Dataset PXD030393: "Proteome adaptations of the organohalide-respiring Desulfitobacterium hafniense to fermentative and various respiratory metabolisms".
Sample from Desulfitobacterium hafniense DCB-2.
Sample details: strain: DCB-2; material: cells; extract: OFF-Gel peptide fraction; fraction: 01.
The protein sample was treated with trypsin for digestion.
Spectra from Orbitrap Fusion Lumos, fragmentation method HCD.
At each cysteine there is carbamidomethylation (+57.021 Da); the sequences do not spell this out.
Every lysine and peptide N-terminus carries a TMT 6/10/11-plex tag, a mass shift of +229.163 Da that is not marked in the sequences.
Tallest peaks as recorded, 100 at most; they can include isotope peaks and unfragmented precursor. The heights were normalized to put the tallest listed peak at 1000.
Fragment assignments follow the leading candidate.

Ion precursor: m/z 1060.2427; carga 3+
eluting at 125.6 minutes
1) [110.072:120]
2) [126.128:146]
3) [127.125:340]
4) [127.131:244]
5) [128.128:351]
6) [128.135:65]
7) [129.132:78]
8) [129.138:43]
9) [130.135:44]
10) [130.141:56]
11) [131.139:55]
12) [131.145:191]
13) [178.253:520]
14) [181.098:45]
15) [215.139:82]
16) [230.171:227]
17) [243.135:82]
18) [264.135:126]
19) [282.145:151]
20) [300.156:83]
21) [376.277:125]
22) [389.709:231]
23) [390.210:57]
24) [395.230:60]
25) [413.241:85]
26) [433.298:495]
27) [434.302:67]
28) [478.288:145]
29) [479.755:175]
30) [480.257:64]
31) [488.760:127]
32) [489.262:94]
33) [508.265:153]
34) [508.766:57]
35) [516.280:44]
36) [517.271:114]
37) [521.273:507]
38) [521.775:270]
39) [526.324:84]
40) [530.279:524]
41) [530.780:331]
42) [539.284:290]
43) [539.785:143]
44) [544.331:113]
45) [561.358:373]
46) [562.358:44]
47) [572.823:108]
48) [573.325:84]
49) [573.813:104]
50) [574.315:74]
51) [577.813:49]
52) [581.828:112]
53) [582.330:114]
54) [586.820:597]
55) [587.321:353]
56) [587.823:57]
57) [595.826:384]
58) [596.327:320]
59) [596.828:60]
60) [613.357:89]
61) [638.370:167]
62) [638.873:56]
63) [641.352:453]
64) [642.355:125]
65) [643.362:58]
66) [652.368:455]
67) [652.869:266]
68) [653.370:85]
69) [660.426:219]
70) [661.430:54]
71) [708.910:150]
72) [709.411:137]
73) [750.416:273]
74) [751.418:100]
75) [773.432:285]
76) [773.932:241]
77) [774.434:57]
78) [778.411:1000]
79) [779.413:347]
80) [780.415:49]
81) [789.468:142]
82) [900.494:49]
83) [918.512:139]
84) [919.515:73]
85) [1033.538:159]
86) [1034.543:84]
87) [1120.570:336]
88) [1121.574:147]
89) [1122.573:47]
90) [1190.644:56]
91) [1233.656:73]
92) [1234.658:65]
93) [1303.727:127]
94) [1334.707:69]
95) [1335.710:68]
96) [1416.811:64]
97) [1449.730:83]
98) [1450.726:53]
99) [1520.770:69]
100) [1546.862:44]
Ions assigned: y1 +K 376.28; y2 +G 433.30; y3 +Q 561.36; y4 +V 660.43; y5 +E 789.47; y6 +E 918.51; y7 +D 1033.54; y7++ 517.27; y8 +S 1120.57; y9 +L 1233.66; y10 +T 1334.71; y11 +D 1449.73; y12 +A 1520.77; b2 +TF 478.29; b3 +Y 641.35; b4 +H 778.41; b4++ 389.71; b6++ +PT 488.76; b7++ +T 539.28; b8 +L 1190.64; b8++ 595.83; b9 +L 1303.73; b9++ 652.37; b10 +I 1416.81; b10++ 708.91; b11++ +E 773.43; y3-NH3 544.33; y6-H2O 900.49; y7-H2O++ 508.27; b6-H2O++ 479.76; b7-H2O++ 530.28; b8-H2O++ 586.82; a3 613.36; a4 750.42; internal TL 215.14; internal IE 243.14; internal PTT-H2O 282.15; internal PTT 300.16; internal PTTL 413.24; internal PTTLL 526.32; H immonium 110.07; tag ion 230.17; reporter 126.13; reporter 127.13; reporter 127.13; reporter 128.13; reporter 128.14; reporter 129.13; reporter 129.14; reporter 130.14; reporter 130.14; reporter 131.14; reporter 131.15; b4++ isotope 390.21; y2 isotope 434.30; b6-H2O++ isotope 480.26; b6++ isotope 489.26; y7-H2O++ isotope 508.77; b7-H2O++ isotope 530.78; b7++ isotope 539.79; y3 isotope 562.36; b8-H2O++ isotope 587.32; b8-H2O++ 2nd isotope 587.82; b8++ isotope 596.33; b8++ 2nd isotope 596.83; b3 isotope 642.36; b3 2nd isotope 643.36; b9++ isotope 652.87; b9++ 2nd isotope 653.37; y4 isotope 661.43; b10++ isotope 709.41; a4 isotope 751.42; b11++ isotope 773.93; b11++ 2nd isotope 774.43; b4 isotope 779.41; b4 2nd isotope 780.42; y6 isotope 919.52; y7 isotope 1034.54; y8 isotope 1121.57; y8 2nd isotope 1122.57; y9 isotope 1234.66; y10 isotope 1335.71; y11 isotope 1450.73
Putative peptide: TFYHPTTLLIEIADTLSDEEVQGK
Confidence: 0.99
Also possible: -
Calculated monoisotopic mass: 3177.6851 Da
Error: +6.7 ppm
Explained intensity: 85%
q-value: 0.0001
Taxon: Desulfitobacterium hafniense
Precursor neutral mass: 3177.706 Da